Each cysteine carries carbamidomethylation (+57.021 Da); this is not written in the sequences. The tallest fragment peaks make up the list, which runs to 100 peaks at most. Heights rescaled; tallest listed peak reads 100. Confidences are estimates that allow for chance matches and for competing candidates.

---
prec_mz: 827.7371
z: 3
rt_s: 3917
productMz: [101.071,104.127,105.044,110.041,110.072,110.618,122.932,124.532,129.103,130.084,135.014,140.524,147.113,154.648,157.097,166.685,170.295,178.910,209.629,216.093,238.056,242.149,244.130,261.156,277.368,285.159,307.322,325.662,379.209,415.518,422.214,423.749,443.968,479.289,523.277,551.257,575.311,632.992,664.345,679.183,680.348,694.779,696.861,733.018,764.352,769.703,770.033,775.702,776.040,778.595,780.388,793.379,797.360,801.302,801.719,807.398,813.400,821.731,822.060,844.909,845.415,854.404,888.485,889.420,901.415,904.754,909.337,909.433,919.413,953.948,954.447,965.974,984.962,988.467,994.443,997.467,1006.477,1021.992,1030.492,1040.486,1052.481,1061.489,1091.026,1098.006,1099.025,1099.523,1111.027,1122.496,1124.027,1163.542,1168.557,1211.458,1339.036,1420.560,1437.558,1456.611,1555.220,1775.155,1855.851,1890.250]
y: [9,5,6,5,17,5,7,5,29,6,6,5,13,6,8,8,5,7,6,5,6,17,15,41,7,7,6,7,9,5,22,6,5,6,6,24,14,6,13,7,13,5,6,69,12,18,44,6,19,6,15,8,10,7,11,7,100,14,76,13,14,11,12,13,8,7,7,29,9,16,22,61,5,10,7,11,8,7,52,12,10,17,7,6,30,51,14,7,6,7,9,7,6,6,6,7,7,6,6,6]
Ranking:
1. (carb)-IQHELEEAEERADIAESQVNK - 50%
2. (carb)-LQHELEEAEERADIAESQVNK - 50%
I/L variants: identical fragment masses.
Observed mass: 2480.189 Da
Assigned peaks (top candidate):
mz,ion
101.07,imm Q
110.07,imm H
129.10,a(1)
130.08,y(1)-NH3
147.11,y(1)
157.10,b(1)
244.13,y(2)-NH3
261.16,y(2)
285.16,b(2)
422.21,b(3)
551.26,b(4)
575.31,y(5)
664.35,b(5)
680.35,y(12)++
733.02,y(19)+++
775.70,y(20)+++
780.39,y(14)++
793.38,b(6)
797.36,b(13)++
821.73,p-H2O+++
822.06,p-NH3+++
844.91,y(15)++
845.42,y(15)++ iso1
888.49,y(8)
889.42,b(15)++
909.43,y(16)++
953.95,b(16)++
954.45,b(16)++ iso1
965.97,y(17)++
988.47,b(17)-H2O++
997.47,b(17)++
1021.99,y(18)-NH3++
1030.49,y(18)++
1052.48,b(18)-H2O++
1061.49,b(18)++
1099.03,y(19)++
1099.52,y(19)++ iso1
1111.03,b(19)++
1122.50,b(9)

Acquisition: Species sampled: Homo sapiens. Sample conditions: clinical group: histologically normal; time: adult; material: esophagus; extract: basic reversed-phase peptide fractionation; method: basic reversed-phase fractionation, LTQ Orbitrap Velos; fraction: 06. The proteins underwent trypsin digestion. The fragmentation method was HCD.